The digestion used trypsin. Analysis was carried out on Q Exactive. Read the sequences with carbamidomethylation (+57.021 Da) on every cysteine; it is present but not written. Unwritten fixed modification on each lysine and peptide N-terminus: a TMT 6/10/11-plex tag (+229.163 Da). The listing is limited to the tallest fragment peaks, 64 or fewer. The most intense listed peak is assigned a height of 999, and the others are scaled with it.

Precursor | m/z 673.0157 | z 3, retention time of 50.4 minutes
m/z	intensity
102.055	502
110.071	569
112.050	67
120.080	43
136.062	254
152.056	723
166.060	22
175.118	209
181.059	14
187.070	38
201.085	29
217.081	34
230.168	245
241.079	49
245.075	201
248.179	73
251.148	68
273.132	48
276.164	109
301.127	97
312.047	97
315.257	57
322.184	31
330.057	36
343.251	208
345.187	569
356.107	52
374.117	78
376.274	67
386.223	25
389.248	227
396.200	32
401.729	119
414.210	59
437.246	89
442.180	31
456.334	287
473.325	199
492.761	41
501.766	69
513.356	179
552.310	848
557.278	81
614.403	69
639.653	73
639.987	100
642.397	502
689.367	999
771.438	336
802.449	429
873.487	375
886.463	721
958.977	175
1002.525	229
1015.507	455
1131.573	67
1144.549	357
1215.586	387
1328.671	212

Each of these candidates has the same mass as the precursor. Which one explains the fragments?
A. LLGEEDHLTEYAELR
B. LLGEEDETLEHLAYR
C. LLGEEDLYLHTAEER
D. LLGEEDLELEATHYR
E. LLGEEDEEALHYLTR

Answer E: LLGEEDEEALHYLTR. b and y ions with a match: 8 for A, 11 for B, 8 for C, 8 for D and 23 for E.

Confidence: 99%
Peak annotations:
y(1)+ +R: 175.118
y(2)+ +T: 276.164
y(3)+ +L: 389.248
y(4)+ +Y: 552.310
y(5)+ +H: 689.367
y(5)++: 345.187
y(6)+ +L: 802.449
y(6)++: 401.729
y(7)+ +A: 873.487
y(7)++: 437.246
y(8)+ +E: 1002.525
y(8)++: 501.766
y(9)+ +E: 1131.573
b(1)+ +L: 343.251
b(2)+ +L: 456.334
b(3)+ +G: 513.356
b(4)+ +E: 642.397
b(5)+ +E: 771.438
b(6)+ +D: 886.463
b(7)+ +E: 1015.507
b(8)+ +E: 1144.549
b(9)+ +A: 1215.586
b(10)+ +L: 1328.671
y(8)-H2O++: 492.761
y(9)-H2O++: 557.278
a(1)+: 315.257
a(4)+: 614.403
internal-GE: 187.070
internal-EA: 201.085
internal-ED-CO: 217.081
internal-ED: 245.075
internal-LH: 251.148
internal-HY-CO: 273.132
internal-HY: 301.127
internal-ALH: 322.184
internal-EED-H2O: 356.107
internal-EED: 374.117
internal-LHY: 414.210
Imm-E: 102.055
Imm-H: 110.071
intact tag: 230.168